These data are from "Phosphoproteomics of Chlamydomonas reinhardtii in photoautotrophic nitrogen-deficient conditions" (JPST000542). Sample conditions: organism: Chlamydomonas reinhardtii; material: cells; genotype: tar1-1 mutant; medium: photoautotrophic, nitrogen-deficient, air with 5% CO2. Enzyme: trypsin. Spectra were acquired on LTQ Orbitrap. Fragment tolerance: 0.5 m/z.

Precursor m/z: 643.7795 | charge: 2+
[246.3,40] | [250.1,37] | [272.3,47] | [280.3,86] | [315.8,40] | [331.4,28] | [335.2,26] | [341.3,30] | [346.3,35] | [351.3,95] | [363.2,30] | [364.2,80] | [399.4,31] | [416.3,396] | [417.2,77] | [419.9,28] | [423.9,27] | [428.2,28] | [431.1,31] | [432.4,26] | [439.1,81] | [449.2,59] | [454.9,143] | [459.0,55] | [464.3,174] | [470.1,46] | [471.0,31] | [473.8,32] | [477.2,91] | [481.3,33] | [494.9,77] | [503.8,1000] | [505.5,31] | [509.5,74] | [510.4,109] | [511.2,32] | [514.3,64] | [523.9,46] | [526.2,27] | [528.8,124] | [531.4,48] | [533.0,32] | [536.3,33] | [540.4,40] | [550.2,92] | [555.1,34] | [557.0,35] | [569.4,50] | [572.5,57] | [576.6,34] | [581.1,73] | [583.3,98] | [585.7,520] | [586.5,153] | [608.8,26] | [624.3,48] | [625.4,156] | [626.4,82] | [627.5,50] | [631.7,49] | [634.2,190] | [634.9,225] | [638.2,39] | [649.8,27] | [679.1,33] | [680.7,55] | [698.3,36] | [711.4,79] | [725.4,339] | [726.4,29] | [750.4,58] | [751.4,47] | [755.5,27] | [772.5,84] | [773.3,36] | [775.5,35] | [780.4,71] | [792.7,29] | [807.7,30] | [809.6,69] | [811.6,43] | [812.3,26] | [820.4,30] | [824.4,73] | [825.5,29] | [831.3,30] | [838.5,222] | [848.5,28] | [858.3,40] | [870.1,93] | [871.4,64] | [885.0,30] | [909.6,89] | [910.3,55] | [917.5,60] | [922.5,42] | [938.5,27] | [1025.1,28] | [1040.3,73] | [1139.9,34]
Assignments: 272.3 y2; 280.3 b3-98; 341.3 y3-98; 351.3 b4-98; 439.1 y3; 449.2 b4; 454.9 y10-98^2; 464.3 b5-98; 503.8 y10^2; 510.4 y4; 511.2 y4 iso1; 540.4 y6-98; 634.9 precursor-18^2; 725.4 y7; 726.4 y7 iso1; 750.4 b9-98; 811.6 y9-98; 838.5 y8; 848.5 b9; 909.6 y9; 917.5 b10-98
Peptide: S[Phospho]LPALSGAAS[Phospho]PR
Probability correct: 99%
Monoisotopic mass: 1285.5469 Da
Mass error: -1.9 ppm